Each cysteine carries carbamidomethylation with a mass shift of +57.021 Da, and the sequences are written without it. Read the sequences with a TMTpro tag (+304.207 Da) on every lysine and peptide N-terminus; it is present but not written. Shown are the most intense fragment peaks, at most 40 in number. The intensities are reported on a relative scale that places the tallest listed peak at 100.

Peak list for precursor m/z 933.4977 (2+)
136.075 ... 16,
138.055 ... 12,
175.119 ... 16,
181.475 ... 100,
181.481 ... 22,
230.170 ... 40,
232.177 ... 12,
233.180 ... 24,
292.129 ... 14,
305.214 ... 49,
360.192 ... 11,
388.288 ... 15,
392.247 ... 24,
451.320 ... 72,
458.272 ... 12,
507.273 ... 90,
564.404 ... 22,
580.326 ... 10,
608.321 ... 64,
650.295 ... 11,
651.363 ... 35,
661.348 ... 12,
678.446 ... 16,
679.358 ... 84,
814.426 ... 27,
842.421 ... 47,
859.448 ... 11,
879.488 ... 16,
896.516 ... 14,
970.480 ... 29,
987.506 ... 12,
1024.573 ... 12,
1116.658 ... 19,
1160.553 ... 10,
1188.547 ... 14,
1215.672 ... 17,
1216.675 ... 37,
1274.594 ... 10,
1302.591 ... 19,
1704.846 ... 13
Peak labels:
m/z 136.075: Imm-Y
m/z 292.129: internal YQ
m/z 305.214: cleaved tag
m/z 392.247: b_1
m/z 451.320: y_1
m/z 507.273: b_2
m/z 564.404: y_2
m/z 580.326: a_3
m/z 608.321: b_3
m/z 651.363: a_4
m/z 661.348: b_4-18
m/z 678.446: y_3
m/z 679.358: b_4
m/z 814.426: a_5
m/z 842.421: b_5
m/z 879.488: y_4-17
m/z 896.516: y_4
m/z 970.480: b_6
m/z 1024.573: y_5
m/z 1160.553: a_7
m/z 1188.547: b_7
m/z 1274.594: a_8
m/z 1302.591: b_8
Assignment: SDTAYQW(+31.99)NLK (confidence 90%)
Modified residues: dioxidation on W7; Molecular formula: C71[13C]14H130N16[15N]4O26; Precursor error: -0.4 ppm; Explained intensity: 65%; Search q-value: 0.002; Order not fixed by the main ion series: none

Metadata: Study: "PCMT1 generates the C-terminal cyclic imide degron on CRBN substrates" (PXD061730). The study's record names Homo sapiens and Mus musculus. Conditions of this sample: run type: fraction series; material: hippocampus; tmt channels: wild type and Crbn knockout mice (4 each); fraction: 14. Proteolysis: trypsin. Fragment spectra were generated by HCD and measured on Orbitrap Eclipse.